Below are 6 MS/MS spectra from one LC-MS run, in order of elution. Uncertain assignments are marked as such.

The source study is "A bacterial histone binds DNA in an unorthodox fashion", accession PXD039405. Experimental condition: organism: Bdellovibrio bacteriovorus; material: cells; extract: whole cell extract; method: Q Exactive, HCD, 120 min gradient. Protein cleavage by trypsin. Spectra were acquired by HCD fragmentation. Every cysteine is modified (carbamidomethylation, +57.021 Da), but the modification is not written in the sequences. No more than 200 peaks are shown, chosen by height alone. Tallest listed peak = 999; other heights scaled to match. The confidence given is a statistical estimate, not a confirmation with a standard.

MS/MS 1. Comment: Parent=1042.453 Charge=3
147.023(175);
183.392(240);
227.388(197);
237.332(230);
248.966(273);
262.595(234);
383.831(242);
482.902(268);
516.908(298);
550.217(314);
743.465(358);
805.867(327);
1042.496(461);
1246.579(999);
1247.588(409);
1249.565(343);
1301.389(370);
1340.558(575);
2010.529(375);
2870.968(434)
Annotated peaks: none
Hits: unidentified

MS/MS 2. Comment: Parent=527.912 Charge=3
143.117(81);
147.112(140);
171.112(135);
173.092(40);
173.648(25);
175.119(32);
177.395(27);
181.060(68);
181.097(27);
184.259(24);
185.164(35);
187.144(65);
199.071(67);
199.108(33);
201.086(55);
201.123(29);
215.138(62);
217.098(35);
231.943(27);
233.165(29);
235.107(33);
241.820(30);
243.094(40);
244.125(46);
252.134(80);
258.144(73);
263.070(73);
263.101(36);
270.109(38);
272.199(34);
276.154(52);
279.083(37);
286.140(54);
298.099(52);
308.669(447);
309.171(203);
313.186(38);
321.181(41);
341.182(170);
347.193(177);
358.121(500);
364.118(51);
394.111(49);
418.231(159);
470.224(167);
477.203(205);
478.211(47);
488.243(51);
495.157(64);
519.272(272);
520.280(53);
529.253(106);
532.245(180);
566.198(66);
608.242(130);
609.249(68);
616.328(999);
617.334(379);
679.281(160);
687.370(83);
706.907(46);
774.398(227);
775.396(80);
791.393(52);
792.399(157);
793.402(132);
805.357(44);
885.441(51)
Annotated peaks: 147.112 y1 | 171.112 int. PT-28 | 173.092 int. TA | 181.097 int. PT-18 | 187.144 a2 | 199.108 int. PT | 201.086 int. AE | 215.138 b2 | 258.144 y2-18 | 263.070 int. DM(ox) | 276.154 y2 | 279.083 int. M(ox)M | 308.669 y6(2+) | 309.171 y6(2+) 13C | 341.182 int. APTA | 347.193 y3 | 364.118 int. TDM(ox) | 394.111 int. DM(ox)M | 418.231 y4 | 470.224 int. PTAAE | 477.203 b4 | 478.211 b4 13C | 495.157 int. TDM(ox)M | 519.272 y5 | 608.242 b5 | 609.249 b5 13C | 616.328 y6 | 617.334 y6 13C | 679.281 b6 | 687.370 y7 | 774.398 y8 | 775.396 y8 13C | 885.441 y9-18
Hits: {"ITDM(ox)MAESAPTAAEK": "90%", "ITDMM(ox)AESAPTAAEK": "5%"}
The doubt is over which residue is modified.
Modified residues: oxidation on M4
Calculated mass: 1580.7062 Da

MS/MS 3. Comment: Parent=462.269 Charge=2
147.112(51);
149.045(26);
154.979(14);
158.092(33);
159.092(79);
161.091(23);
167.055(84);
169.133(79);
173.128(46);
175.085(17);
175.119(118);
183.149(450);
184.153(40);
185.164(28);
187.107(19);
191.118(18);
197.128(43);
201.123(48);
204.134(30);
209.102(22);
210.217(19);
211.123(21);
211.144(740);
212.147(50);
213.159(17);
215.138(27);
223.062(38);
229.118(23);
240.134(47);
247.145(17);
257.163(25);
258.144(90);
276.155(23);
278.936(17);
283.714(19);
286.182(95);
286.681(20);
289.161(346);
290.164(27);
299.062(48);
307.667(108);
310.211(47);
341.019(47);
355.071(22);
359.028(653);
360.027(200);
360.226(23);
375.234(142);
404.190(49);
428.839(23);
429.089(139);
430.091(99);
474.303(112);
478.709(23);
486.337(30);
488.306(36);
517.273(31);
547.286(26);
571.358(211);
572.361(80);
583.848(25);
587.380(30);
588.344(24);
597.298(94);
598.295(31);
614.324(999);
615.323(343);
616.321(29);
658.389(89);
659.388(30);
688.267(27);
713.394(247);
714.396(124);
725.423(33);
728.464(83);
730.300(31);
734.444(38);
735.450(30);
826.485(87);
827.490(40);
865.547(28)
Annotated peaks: none
Hits: no reliable match

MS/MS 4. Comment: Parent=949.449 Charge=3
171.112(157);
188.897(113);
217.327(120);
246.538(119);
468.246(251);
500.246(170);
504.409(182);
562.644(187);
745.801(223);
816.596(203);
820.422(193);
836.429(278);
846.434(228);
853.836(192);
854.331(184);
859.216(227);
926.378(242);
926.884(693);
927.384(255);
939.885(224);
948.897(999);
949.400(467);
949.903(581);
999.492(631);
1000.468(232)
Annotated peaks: none
Hits: unknown

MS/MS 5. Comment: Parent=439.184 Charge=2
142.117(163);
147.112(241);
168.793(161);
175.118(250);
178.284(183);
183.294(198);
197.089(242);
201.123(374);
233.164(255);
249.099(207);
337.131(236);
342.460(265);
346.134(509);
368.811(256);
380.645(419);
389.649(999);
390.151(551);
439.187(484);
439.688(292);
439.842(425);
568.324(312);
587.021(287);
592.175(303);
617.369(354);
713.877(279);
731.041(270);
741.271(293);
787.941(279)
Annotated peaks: none
Hits: unidentified

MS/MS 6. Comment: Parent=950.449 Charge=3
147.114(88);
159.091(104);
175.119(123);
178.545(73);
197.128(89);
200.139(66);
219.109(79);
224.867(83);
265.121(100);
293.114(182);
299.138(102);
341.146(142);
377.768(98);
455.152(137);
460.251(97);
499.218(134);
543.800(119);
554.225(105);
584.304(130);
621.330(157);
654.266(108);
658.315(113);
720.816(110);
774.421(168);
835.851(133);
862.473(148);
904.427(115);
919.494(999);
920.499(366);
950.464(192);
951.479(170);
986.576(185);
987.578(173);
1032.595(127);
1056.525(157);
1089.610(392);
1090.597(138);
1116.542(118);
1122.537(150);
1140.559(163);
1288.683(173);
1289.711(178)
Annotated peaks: none
Hits: unidentified